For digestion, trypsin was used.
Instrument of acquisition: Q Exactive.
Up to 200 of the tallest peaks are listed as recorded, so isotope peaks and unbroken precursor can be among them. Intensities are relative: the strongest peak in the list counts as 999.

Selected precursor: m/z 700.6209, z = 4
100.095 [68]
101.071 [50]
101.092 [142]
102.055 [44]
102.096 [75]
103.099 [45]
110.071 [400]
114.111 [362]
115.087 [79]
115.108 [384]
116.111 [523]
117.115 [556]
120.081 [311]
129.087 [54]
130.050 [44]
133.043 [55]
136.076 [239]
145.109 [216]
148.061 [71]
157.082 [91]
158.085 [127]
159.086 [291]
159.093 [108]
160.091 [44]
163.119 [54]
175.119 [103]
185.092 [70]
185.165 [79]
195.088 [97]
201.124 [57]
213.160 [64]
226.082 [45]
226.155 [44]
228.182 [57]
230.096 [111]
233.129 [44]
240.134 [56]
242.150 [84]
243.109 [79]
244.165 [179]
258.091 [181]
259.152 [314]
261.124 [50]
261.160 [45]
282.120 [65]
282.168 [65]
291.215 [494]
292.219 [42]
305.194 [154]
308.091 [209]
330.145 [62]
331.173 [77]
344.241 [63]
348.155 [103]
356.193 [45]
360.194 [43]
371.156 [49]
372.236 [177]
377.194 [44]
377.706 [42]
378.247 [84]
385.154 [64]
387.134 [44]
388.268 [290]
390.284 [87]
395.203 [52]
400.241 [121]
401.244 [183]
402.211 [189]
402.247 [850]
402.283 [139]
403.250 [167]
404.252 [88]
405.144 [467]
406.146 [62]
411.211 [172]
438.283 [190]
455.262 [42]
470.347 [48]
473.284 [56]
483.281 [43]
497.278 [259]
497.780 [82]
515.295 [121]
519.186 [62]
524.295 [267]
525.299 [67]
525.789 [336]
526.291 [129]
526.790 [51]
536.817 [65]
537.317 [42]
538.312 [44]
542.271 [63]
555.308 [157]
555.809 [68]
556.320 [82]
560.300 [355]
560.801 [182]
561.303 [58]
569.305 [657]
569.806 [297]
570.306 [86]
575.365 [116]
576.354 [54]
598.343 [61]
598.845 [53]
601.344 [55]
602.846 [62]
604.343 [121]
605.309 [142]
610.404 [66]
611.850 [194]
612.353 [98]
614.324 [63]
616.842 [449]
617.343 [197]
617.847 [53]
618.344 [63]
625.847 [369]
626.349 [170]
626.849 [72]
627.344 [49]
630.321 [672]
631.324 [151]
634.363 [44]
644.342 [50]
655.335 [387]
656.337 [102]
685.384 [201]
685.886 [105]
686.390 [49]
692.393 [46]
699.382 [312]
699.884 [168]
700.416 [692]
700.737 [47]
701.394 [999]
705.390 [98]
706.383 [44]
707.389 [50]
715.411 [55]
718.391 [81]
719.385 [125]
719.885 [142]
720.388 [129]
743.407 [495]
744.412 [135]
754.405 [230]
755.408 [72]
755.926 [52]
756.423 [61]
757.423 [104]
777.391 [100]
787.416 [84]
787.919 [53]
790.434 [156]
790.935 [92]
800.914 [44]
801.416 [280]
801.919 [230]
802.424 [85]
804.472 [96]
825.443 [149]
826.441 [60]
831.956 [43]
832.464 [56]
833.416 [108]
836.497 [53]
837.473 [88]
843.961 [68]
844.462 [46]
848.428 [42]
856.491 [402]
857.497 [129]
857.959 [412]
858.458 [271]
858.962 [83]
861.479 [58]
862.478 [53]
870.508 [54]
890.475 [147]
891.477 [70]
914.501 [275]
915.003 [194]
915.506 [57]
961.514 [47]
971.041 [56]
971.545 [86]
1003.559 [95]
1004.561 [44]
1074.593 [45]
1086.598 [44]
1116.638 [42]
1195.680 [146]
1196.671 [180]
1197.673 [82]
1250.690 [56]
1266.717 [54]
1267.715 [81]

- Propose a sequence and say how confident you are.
  (itraq4)-HEIMVAPDK(itraq4)EYLLIVIQNPC(cam)E
Estimated confidence: 99%

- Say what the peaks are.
  101.071: imm(Q), 102.055: imm(E), 110.071: imm(H), 114.111: reporter, 115.108: reporter, 116.111: reporter, 117.115: reporter, 130.050: y1-H2O, 133.043: imm(C(cam)), 136.076: imm(Y), 145.109: intact tag, 148.061: y1, 282.168: b1, 308.091: y2, 356.193: internal IQN, 377.706: b5++, 387.134: y3-H2O, 405.144: y3, 406.146: y3 isotope, 411.211: b2, 455.262: internal VIQN, 519.186: y4, 524.295: b3, 525.299: b3 isotope, 556.320: internal APDK(itraq4), 614.324: internal PDK(itraq4)E, 627.344: a4, 655.335: b4, 656.337: b4 isotope, 719.885: b10++, 720.388: b10++ isotope, 754.405: b5, 755.408: b5 isotope, 777.391: internal PDK(itraq4)EY, 801.416: b11++, 801.919: b11++ isotope, 802.424: b11++ 2nd isotope, 825.443: b6, 826.441: b6 isotope, 857.959: b12++, 858.458: b12++ isotope, 858.962: b12++ 2nd isotope, 890.475: internal PDK(itraq4)EYL, 891.477: internal PDK(itraq4)EYL isotope, 914.501: b13++, 915.003: b13++ isotope, 915.506: b13++ 2nd isotope, 971.041: b14++, 971.545: b14++ isotope